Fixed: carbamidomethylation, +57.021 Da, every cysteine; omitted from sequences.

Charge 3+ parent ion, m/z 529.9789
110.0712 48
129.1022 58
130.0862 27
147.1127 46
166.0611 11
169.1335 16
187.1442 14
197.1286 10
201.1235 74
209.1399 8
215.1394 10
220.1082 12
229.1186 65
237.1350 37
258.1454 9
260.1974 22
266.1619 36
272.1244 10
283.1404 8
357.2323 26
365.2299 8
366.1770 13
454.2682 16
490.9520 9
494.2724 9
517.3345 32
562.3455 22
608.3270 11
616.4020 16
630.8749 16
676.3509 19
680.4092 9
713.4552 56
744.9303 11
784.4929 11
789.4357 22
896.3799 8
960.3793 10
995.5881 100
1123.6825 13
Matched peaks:
147.1127	y1
260.1974	y2
187.1442	y3++
517.3345	y5
616.4020	y6
713.4552	y7
357.2323	y7++
784.4929	y8
995.5881	y10
1123.6825	y11
562.3455	y11++
630.8749	y12++
680.4092	y13++
744.9303	y14++
229.1186	b2
608.3270	b12++
129.1022	y1-H2O
130.0862	y1-NH3
201.1235	a2
169.1335	int(PV-CO)
197.1286	int(PV)
209.1399	int(VH-CO)
237.1350	int(VH)
258.1454	int(SGI)
266.1619	int(HK)
283.1404	int(PNA)
365.2299	int(VHK)
366.1770	int(EVH)
454.2682	int(PVSGI)
494.2724	int(EVHK)
110.0712	Imm-H
Proposed sequence: VEVHKPNAPVSGILK, confident
Mods: none
Error: +0.3 ppm
Organism: Dehalobacter restrictus
Residues whose order the peaks leave open: P6-N7, S11-G12

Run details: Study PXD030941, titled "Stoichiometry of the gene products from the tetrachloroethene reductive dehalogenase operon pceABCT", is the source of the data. Source organism: Dehalobacter restrictus. The peptides come from proteins digested with trypsin. The peptide ions were fragmented by HCD; the mass spectrometer was Orbitrap Exploris 480.